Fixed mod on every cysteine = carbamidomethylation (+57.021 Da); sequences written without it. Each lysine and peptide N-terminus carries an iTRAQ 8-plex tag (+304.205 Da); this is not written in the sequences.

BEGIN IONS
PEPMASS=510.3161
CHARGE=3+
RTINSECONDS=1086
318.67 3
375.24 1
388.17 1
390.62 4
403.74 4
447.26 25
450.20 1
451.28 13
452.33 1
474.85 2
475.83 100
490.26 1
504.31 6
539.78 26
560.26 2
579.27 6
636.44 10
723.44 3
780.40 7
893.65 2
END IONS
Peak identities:
  475.83 b7 2+
  539.78 b9 2+
  447.26 b6 2+
  451.28 y1
  636.44 y4
  780.40 b5
  504.31 parent-H2O 3+
  579.27 y3
  390.62 b5 2+
  403.74 y6 2+
  318.67 y4 2+
  723.44 b4
  893.65 b6
  452.33 y1 isotope
Candidate: AIAYGLGAGK
Reliability: almost certain
Chemical formula: C56[13C]14H117N17[15N]2O18 | Theoretical neutral mass: 1527.9234 Da | Precursor error: +2.0 ppm | Intensity explained: 96% | Cleavages seen: 5 of 9 | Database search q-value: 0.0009 | Neutral mass: 1527.926 Da | Stretches of unproven order: A1-Y4, A8-G9

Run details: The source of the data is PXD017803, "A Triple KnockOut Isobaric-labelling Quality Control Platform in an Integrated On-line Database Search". This one is from Saccharomyces cerevisiae. Yeast digests labelled with TMTpro following the SL-TMT protocol; analysed on Orbitrap Fusion/Fusion Lumos by real-time search SPS-MS3 or high-resolution MS2. Proteins were proteolysed with trypsin. Fragmentation: CID. MS2 resolution: low (0.5 m/z tolerance).